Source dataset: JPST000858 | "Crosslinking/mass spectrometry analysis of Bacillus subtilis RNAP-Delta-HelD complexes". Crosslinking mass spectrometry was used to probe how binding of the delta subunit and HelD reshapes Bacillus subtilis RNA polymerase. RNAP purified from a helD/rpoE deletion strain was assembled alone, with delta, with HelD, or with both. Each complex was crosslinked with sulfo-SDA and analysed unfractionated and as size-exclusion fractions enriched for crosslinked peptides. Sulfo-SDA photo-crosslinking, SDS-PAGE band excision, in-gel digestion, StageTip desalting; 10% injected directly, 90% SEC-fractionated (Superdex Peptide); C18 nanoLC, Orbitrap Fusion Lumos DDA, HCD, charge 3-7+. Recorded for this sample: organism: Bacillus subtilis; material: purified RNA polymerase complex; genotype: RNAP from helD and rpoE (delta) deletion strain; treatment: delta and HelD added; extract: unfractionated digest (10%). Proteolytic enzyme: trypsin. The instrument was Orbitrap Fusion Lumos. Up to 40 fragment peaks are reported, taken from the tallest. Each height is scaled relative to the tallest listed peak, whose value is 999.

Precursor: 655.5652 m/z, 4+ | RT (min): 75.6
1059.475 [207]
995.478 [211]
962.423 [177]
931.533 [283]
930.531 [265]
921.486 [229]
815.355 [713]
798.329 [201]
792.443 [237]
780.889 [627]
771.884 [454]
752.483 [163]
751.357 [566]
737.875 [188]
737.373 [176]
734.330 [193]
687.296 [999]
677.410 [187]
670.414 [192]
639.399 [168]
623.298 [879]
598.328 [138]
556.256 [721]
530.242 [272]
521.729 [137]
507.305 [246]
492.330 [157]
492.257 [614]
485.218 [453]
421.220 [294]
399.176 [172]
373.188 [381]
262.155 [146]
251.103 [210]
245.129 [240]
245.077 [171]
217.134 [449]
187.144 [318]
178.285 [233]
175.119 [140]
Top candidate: IKHLFIDEAQDYSPFQMAYM[+15.9949]R (99%)
Elemental formula: C119H175N29O34S2
Precursor mass error: +0.7 ppm
Intensity explained: 79%
Cleavages seen: 12 of 20
Residues whose order the peaks leave open: I1-L4, D7-Q10, D11-Y12, Y19-M20
Marked peaks: 175.119 = y1; 217.134 = internal PF-CO; 245.077 = internal DE; 245.129 = internal PF; 251.103 = internal YS; 373.188 = internal PFQ; 421.220 = y3-CH4SO; 485.218 = y3; 492.257 = y4-CH4SO; 492.330 = b4; 521.729 = y8-NH3++; 530.242 = y8++; 556.256 = y4; 598.328 = b10++; 623.298 = y5-CH4SO; 639.399 = b5; 687.296 = y5; 737.373 = b12++; 737.875 = b12++ isotope; 751.357 = y6-CH4SO; 752.483 = b6; 771.884 = b13-H2O++; 780.889 = b13++; 798.329 = y6-NH3; 815.355 = y6; 962.423 = y7; 995.478 = y8-CH4SO; 1059.475 = y8